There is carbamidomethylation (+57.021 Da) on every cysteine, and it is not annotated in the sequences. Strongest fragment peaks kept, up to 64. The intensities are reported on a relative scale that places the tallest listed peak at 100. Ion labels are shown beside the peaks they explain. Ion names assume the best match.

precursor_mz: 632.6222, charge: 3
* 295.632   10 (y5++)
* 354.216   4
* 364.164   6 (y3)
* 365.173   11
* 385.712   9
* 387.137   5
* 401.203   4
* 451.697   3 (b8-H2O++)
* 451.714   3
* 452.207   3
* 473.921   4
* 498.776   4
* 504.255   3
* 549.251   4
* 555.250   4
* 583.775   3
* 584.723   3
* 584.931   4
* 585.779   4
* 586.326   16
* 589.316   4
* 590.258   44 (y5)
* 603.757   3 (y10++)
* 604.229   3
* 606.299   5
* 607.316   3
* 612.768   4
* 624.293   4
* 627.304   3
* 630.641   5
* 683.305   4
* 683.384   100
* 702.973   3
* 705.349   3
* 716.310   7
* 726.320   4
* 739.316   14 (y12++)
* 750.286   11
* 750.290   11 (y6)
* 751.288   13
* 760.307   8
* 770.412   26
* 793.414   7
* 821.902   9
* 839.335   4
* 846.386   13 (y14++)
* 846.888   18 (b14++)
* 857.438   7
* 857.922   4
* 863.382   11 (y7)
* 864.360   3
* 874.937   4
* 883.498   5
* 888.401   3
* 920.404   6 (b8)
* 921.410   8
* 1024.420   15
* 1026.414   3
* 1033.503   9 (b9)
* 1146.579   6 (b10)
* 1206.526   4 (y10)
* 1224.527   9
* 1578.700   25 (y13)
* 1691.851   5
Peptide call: GFLTDRDDILCPECGK
Conf.: 99%
Monoisotopic mass: 1894.8553 Da; Bonds covered: 10 of 15; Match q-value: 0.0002; Neutral mass: 1894.845 Da; Order not shown by the fragments: G1-F2, D5-R6, P12-E13, G15-K16

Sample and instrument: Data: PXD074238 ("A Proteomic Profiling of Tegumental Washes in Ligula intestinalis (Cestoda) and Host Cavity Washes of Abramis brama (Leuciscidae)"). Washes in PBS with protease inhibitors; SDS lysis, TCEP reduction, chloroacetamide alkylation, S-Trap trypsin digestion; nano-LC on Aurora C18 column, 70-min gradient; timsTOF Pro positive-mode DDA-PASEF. Protein cleavage by trypsin. Source instrument: timsTOF Pro.